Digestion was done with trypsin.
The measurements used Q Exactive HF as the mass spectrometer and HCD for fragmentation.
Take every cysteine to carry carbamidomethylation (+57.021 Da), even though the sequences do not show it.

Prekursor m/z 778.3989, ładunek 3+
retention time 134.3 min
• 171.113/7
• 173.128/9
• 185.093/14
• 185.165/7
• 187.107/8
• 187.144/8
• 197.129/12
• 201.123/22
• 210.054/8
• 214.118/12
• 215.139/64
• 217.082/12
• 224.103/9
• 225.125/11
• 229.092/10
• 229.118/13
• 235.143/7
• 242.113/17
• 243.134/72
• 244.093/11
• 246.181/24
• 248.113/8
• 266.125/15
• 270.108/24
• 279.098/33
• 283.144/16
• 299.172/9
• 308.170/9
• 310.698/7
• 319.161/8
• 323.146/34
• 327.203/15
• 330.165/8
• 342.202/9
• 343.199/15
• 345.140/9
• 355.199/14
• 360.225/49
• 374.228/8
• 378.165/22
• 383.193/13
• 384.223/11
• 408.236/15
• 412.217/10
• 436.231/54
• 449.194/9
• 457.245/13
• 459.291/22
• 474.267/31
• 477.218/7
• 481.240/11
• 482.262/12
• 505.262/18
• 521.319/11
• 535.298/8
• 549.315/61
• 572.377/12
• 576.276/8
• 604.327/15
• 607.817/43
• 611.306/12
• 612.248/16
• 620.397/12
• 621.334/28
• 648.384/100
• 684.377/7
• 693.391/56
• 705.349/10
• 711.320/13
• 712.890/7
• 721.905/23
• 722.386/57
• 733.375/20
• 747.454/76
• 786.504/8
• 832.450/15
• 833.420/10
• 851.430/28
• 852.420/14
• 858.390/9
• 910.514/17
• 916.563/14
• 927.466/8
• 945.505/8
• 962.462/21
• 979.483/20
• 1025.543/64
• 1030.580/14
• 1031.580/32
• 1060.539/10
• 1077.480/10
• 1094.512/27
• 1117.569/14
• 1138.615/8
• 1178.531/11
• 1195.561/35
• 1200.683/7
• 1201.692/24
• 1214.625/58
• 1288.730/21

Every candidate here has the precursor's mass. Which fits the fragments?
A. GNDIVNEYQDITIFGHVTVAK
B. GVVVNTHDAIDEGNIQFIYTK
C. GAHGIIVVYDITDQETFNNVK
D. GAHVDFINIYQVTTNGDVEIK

C
b and y ion matches: 0 for A, 0 for B, 19 for C and 1 for D.

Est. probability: 0.99
What each peak is: internal IT-CO 187.144; internal IT-H2O 197.129; internal DI-CO 201.123; internal NV 214.118; internal IT 215.139; internal TD 217.082; internal NN 229.092; internal DI 229.118; internal DQ 244.093; y2 246.181; b3-H2O 248.113; b3 266.125; internal YD 279.098; internal HGI 308.170; b4 323.146; internal DIT 330.165; y3-NH3 343.199; internal TDQ 345.140; y3 360.225; b8++ 374.228; internal VYD 378.165; a5 408.236; b5 436.231; y4-NH3 457.245; y4 474.267; y8-H2O++ 481.240; a6 521.319; b6 549.315; y5 621.334; b7 648.384; y6 722.386; b14-NH3++ 733.375; b8 747.454; y7-H2O 833.420; y7 851.430; b9 910.514; y8-NH3 962.462; y8 979.483; b10 1025.543; y9-NH3 1077.480; y9 1094.512; b11 1138.615; y10-NH3 1178.531; y10 1195.561
Another precursor seems to contribute: IGPSGLDETLIVNVK/2 at m/z 777.94, with b2 171.113; b4 355.199; b5 412.217; y4 459.291; y5 572.377; y7 786.504; y9 1030.580; y11 1200.683